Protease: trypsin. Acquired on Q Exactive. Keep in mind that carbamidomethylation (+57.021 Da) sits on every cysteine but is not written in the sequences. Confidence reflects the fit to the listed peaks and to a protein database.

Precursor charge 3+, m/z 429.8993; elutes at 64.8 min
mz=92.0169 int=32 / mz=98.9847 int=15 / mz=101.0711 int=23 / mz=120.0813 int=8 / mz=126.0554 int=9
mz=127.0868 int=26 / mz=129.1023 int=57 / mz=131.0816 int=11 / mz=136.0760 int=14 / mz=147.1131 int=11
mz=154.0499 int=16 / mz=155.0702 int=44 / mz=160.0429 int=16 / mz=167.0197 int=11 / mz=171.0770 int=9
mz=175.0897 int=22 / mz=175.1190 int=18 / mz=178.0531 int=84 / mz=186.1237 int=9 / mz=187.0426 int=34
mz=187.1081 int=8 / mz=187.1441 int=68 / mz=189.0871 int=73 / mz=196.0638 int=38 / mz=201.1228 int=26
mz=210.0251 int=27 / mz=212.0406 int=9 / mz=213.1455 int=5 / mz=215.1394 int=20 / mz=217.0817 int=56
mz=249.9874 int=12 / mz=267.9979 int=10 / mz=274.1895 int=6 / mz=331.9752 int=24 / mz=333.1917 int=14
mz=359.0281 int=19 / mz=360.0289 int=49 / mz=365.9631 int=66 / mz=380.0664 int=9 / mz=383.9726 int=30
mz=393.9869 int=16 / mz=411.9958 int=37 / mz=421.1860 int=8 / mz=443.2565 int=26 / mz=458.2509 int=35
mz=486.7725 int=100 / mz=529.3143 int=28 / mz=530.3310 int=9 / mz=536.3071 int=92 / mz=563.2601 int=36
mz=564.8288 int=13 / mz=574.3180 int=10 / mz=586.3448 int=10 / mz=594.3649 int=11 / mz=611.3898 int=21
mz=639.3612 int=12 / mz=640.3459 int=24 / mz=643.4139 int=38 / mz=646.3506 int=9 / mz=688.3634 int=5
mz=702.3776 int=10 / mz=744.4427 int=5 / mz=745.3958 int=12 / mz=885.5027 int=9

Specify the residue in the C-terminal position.
Arginine, symbol R.

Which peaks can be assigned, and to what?
175.1190 -> y1 +R; 458.2509 -> y3 +PW; 586.3448 -> y4 +K; 885.5027 -> y8; 443.2565 -> y8++; 486.7725 -> y9++ +S; 536.3071 -> y10++ +V; 217.0817 -> b2 +SE; 189.0871 -> a2

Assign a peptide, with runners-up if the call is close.
SEVSGGGKKPWR
Confidence in the match: 99%

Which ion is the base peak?
m/z 486.7725 is due to y9++, that is, the last 9 residues (SGGGKKPWR), charge 2+.

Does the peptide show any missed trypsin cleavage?
1, after K8.